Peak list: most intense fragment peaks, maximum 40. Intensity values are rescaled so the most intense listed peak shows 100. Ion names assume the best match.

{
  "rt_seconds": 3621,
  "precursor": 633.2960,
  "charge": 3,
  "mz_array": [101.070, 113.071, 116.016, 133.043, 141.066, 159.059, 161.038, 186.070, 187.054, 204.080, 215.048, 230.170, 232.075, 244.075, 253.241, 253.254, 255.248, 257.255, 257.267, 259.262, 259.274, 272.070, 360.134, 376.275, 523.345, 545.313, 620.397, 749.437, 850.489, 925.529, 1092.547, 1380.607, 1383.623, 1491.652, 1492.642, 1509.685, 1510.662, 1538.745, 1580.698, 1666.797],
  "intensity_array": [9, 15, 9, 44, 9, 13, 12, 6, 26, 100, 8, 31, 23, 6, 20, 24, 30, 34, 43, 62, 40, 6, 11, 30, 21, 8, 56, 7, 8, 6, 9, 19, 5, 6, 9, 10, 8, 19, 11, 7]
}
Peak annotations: 376.275 -> y1+ +K(tmt), 523.345 -> y2+ +F, 620.397 -> y3+ +P, 749.437 -> y4+ +E, 850.489 -> y5+ +T, 1538.745 -> y10+, 1666.797 -> y11+ +Q, 232.075 -> b2+ +C(cam)A, 360.134 -> b3+ +Q, 133.043 -> a1+, 204.080 -> a2+, 101.070 -> imm. Q, 230.170 -> intact tag
Sequence: C(cam)AQC(cam)ENERTEPFK(tmt)
Assignment confidence: almost certain
Formula: C75[13C]4H125N22[15N]O27S2
Calculated monoisotopic mass: 1896.8661 Da
Bonds covered: 7 of 12
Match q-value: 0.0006
Measured neutral mass: 1896.866 Da

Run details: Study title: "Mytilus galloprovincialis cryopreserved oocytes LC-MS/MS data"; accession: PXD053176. Organism of origin: Mytilus galloprovincialis. Sample conditions: material: oocytes; multiplexed conditions: seawater control, DMSO 1.5 M, ethylene glycol 1.5 M, each cryoprotectant with flash freezing or monitored slow freezing; fraction: 1. The protease here was trypsin. The mass spectrometer used for acquisition was LTQ Orbitrap Elite.